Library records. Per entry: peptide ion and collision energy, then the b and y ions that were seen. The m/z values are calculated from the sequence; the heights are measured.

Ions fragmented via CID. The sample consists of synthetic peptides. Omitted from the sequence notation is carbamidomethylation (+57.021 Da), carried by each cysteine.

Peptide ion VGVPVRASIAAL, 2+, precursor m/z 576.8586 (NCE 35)
203.139 6 y2
256.166 7 b3
274.176 5 y3
353.218 2 b4
383.732 6 b8^2+
387.260 3 y4
440.274 5 b9^2+
449.279 51 y9^2+
452.287 7 b5
474.292 1 y5
475.793 27 b10^2+
498.814 9 y10^2+
511.311 100 b11^2+
527.324 2 y11^2+
545.329 3 y6
608.388 3 b6
679.425 3 b7
701.430 3 y7
766.457 10 b8
800.499 2 y8
879.541 22 b9
897.552 39 y9
950.578 26 b10
1021.615 8 b11

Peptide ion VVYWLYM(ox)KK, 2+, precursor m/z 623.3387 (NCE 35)
199.144 6 b2
275.208 2 y2
349.699 8 y5^2+
362.207 6 b3
422.243 5 y3
442.739 5 y6^2+
524.270 100 y7^2+
548.287 4 b4
550.286 1 b8^2+
573.804 19 y8^2+
585.307 23 y4
661.371 5 b5
698.391 25 y5
824.434 2 b6
884.470 25 y6
971.470 2 b7
1047.533 32 y7
1099.564 2 b8

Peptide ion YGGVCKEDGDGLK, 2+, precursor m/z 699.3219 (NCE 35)
221.092 7 b2
260.197 4 y2
278.114 21 b3
317.218 65 y3
377.182 8 b4
431.219 1 y8^2+
432.245 3 y4
455.192 4 b8^2+
489.267 64 y5
511.235 19 y9^2+
537.213 9 b5
541.216 2 b10^2+
560.769 12 y10^2+
569.727 3 b11^2+
589.280 56 y11^2+
604.294 30 y6
617.790 59 y12^2+
626.269 2 b12^2+
665.308 11 b6
733.336 43 y7
794.350 14 b7
861.431 46 y8
909.377 76 b8
966.399 5 b9
1021.462 80 y9
1081.426 100 b10
1120.530 6 y10
1138.447 13 b11
1177.552 6 y11
1234.573 5 y12
1251.531 41 b12

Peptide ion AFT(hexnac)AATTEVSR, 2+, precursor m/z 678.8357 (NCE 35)
219.113 10 b2
262.151 32 y2
296.158 1 y5^2+
361.219 25 y3
382.201 2 y7^2+
417.719 4 y8^2+
490.262 33 y4
523.240 31 b3
569.783 16 y9^2+
591.310 53 y5
594.277 7 b4
643.317 10 y10^2+
665.314 15 b5
692.357 100 y6
763.394 71 y7
766.362 2 b6
834.432 80 y8
867.409 5 b7
996.452 5 b8
1095.521 30 b9
1138.559 8 y9
1182.552 6 b10

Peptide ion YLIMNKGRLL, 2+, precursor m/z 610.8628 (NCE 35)
245.186 5 y2
277.155 41 b2
293.705 2 y5^2+
350.727 10 y6^2+
382.212 2 b6^2+
390.239 19 b3
401.287 6 y3
410.723 3 b7^2+
416.247 20 y7^2+
458.309 50 y4
472.789 100 y8^2+
488.773 53 b8^2+
521.279 9 b4
529.331 23 y9^2+
545.315 34 b9^2+
586.404 24 y5
635.322 3 b5
700.446 70 y6
763.417 6 b6
820.439 4 b7
831.487 88 y7
944.571 53 y8
976.540 9 b8
1057.655 1 y9
1089.624 2 b9

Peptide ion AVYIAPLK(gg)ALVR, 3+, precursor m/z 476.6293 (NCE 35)
171.113 5 b2
274.187 2 y2
334.176 2 b3
350.727 3 y5^2+
387.271 2 y3
447.260 2 b4
455.795 8 y7^2+
458.309 4 y4
491.314 10 y8^2+
518.297 2 b5
547.856 7 y9^2+
629.388 100 y10^2+

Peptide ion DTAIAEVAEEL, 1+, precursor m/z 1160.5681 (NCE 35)
560.293 1 y5
601.283 5 b6
689.335 1 y6
700.351 22 b7
760.372 3 y7
771.388 19 b8
873.456 2 y8
900.431 42 b9
1029.474 100 b10